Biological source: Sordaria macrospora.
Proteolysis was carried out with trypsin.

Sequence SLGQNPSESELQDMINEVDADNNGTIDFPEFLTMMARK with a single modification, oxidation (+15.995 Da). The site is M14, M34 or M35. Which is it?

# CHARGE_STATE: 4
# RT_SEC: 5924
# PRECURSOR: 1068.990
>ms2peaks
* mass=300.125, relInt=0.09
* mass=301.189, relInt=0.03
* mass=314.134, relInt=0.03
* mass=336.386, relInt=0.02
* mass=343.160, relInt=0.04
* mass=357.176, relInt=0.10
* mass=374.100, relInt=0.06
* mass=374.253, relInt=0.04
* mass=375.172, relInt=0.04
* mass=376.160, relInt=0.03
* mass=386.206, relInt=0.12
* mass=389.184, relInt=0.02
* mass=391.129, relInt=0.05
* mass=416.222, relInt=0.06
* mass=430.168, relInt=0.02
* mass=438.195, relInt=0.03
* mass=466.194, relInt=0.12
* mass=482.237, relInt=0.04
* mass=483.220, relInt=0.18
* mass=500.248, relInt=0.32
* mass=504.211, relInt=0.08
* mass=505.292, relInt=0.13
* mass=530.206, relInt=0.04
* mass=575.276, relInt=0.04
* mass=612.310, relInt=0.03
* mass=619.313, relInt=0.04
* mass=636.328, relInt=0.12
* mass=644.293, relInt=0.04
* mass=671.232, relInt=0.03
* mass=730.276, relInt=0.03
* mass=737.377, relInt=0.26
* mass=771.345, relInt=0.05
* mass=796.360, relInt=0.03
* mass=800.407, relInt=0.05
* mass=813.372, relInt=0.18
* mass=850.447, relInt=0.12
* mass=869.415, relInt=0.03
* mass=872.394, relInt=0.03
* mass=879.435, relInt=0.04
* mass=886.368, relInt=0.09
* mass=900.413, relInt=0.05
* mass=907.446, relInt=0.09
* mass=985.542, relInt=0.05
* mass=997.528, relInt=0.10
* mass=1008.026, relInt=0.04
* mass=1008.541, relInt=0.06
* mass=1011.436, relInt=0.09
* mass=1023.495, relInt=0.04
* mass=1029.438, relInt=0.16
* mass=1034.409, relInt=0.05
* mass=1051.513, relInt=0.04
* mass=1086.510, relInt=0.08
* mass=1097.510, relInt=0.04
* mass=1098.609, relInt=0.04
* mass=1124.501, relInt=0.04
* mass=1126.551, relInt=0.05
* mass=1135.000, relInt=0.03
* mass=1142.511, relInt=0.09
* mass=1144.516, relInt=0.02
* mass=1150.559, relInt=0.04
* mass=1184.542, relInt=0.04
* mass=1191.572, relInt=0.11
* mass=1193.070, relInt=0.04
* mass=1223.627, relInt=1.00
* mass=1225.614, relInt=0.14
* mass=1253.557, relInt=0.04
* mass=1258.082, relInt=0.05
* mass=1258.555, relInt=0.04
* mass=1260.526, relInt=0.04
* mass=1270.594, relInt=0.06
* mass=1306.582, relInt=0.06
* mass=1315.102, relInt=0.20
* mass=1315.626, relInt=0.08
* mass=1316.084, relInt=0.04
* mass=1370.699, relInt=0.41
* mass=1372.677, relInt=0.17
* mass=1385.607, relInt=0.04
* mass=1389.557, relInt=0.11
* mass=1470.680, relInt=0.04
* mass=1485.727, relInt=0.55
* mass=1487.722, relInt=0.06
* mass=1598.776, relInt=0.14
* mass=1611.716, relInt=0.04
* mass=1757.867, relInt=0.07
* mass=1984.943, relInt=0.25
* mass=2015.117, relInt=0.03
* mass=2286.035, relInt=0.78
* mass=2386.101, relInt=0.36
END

y10 at 1223.627, y12 at 1485.727 and y20 at 2286.035 will fit M14 but will not fit M34. What is seen for y10 at 1223.627, y12 at 1485.727 and y20 at 2286.035 fits M14 and does not fit M35. Answer: M14 (SLGQNPSESELQDM(+15.99)INEVDADNNGTIDFPEFLTMMARK).

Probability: 99%
Fragment assignments:
314.13 int(PSE)
343.16 int(NEV)
357.18 int(LQD)
374.25 y3
386.21 b4
391.13 int(QDM(+15.99))
482.24 b5-H2O
483.22 b5-NH3
500.25 b5
504.21 int(LQDM(+15.99))
505.29 y4
530.21 int(PSESE)
612.31 y10 2+
619.31 y5-NH3
636.33 y5
737.38 y6
796.36 b8-NH3
813.37 b8
850.45 y7
900.41 b9
997.53 y8
1011.44 b10-H2O
1029.44 b10
1124.50 b11-H2O
1135.00 y20-NH3 2+
1142.51 b11
1184.54 y21-NH3 2+
1193.07 y21 2+
1223.63 y10
1253.56 b12-NH3
1258.56 y33 3+
1270.59 b12
1370.70 y11
1385.61 b13
1485.73 y12
1598.78 y13
1984.94 y17
2286.04 y20